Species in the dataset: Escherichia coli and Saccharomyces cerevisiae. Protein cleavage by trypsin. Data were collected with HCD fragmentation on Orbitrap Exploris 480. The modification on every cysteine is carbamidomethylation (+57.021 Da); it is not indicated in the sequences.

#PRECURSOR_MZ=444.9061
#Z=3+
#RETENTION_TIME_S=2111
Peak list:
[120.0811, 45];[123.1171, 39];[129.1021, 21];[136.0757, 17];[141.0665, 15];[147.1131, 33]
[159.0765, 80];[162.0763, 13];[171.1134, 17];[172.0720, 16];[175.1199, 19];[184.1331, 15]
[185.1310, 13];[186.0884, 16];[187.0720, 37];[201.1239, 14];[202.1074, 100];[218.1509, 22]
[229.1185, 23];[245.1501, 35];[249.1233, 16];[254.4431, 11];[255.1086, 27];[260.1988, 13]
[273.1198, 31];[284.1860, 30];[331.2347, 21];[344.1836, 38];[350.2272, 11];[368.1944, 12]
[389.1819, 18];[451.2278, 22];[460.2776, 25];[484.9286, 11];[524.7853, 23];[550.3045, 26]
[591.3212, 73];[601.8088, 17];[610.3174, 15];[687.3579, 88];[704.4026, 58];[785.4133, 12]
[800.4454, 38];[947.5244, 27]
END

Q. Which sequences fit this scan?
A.
1) IGNTFIHVFER, firm, 99%

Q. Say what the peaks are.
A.
m/z 120.0811: imm. F
m/z 171.1134: b2
m/z 175.1199: y1
m/z 255.1086: int GNT-H2O
m/z 273.1198: int GNT
m/z 344.1836: y5++
m/z 368.1944: b4-H2O
m/z 451.2278: y3
m/z 524.7853: y8++
m/z 550.3045: y4
m/z 601.8088: y10-NH3++
m/z 610.3174: y10++
m/z 687.3579: y5
m/z 800.4454: y6

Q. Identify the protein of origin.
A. GMP synthase [glutamine-hydrolyzing] (GUA1, P38625, Saccharomyces cerevisiae), residues 307 to 317.

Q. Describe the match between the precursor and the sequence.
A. The error is -1.6 ppm relative to the theoretical m/z of 444.9068.

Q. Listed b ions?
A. b2.